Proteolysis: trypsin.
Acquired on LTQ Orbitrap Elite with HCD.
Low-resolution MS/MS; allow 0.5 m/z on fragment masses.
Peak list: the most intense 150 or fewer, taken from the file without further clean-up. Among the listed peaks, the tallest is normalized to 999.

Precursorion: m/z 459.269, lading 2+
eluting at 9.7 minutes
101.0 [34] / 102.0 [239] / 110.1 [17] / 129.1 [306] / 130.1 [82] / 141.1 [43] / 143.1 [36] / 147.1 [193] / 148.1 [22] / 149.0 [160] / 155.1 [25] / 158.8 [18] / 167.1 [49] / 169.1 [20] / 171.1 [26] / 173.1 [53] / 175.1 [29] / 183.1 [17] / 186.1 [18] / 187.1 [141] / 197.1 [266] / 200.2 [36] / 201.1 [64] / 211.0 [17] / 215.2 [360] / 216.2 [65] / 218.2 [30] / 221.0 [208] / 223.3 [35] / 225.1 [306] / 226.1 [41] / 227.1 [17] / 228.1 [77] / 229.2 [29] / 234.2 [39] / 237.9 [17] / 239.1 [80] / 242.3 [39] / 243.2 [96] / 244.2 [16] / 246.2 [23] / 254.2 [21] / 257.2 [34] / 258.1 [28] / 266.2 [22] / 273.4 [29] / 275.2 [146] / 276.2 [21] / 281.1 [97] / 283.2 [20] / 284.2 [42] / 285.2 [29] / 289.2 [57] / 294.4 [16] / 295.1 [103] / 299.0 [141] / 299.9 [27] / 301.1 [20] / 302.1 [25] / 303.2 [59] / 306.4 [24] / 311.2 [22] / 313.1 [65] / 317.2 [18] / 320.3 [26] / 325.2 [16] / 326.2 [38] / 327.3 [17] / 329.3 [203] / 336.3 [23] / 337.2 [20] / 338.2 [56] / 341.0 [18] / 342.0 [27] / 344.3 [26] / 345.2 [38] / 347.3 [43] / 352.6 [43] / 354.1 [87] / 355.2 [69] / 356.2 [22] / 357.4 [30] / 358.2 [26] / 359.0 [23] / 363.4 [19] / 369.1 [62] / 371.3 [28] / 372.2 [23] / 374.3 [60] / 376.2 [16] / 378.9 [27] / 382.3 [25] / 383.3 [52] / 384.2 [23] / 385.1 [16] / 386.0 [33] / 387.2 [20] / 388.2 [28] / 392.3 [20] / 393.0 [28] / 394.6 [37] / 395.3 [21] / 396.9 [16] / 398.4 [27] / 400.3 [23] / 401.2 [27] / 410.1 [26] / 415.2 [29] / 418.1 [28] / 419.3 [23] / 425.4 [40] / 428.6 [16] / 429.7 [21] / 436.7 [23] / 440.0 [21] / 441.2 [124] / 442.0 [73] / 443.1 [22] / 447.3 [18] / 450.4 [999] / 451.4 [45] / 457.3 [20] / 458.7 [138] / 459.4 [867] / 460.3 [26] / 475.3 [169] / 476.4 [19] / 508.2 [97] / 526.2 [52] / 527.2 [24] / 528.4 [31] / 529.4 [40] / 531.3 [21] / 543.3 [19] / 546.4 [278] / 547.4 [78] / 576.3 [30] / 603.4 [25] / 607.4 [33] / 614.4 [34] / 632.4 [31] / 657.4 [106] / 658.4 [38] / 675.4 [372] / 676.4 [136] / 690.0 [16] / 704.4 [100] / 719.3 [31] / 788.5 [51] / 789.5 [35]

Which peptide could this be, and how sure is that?
* ELEATVKK - 99%

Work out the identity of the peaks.
102.0: a1; 129.1: y1-H2O; 147.1: y1; 215.2: a2; 225.1: b2-H2O; 243.2: b2; 275.2: y2; 354.1: b3-H2O; 374.3: y3; 450.4: p-H2O^2; 475.3: y4; 476.4: y4 iso1; 546.4: y5; 547.4: y5 iso1; 657.4: y6-H2O; 675.4: y6; 676.4: y6 iso1; 788.5: y7

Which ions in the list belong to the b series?
b2.